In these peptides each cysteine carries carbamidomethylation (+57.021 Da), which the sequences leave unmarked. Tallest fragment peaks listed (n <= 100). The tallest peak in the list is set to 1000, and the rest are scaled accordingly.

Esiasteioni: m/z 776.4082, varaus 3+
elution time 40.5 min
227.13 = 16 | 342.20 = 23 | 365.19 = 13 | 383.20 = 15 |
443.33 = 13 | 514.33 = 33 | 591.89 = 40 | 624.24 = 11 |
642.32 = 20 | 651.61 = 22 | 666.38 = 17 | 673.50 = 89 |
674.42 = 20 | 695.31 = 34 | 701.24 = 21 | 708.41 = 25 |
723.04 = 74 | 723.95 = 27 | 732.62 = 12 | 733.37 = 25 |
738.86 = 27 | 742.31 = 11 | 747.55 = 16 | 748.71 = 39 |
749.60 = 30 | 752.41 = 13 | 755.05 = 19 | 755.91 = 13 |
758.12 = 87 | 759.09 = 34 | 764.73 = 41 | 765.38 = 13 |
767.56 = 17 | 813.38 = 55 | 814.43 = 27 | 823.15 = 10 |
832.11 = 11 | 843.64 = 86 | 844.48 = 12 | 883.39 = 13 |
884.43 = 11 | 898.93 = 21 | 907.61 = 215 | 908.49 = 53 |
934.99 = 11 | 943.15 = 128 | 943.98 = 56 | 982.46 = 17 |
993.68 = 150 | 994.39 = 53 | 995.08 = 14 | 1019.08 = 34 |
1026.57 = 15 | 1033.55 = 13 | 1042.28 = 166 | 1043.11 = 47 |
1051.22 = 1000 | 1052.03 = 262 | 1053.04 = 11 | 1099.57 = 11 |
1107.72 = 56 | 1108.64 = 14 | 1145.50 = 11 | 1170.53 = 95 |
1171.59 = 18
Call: LLDTAQQIVYRNVM[+15.9949]LENYK
P(correct): 0.99
Modifications: oxidation on M14
Matched intensity: 65%
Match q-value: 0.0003
Neutral mass: 2326.203 Da
Ions assigned: [(813.38, "y6"), (591.89, "y9^2 +RNV"), (673.50, "y10^2 +Y"), (723.04, "y11^2 +V"), (843.64, "y13^2 +QI"), (907.61, "y14^2 +Q"), (943.15, "y15^2 +A"), (993.68, "y16^2 +T"), (1051.22, "y17^2 +D"), (701.24, "y17^3"), (1107.72, "y18^2 +L"), (738.86, "y18^3"), (342.20, "b3 +LLD"), (514.33, "b5 +TA"), (642.32, "b6 +Q"), (651.61, "b11^2"), (708.41, "b12^2 +N"), (758.12, "b13^2 +V"), (1042.28, "y17-H2O^2"), (814.43, "y6 isotope")]

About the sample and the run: Conditions of this sample: run type: standard; material: synthetic tryptic peptide pool. Fragmentation was carried out by CID, with Orbitrap Fusion ETD as the instrument. Low-resolution MS/MS; allow 0.5 m/z on fragment masses. The peptides are synthetic standards.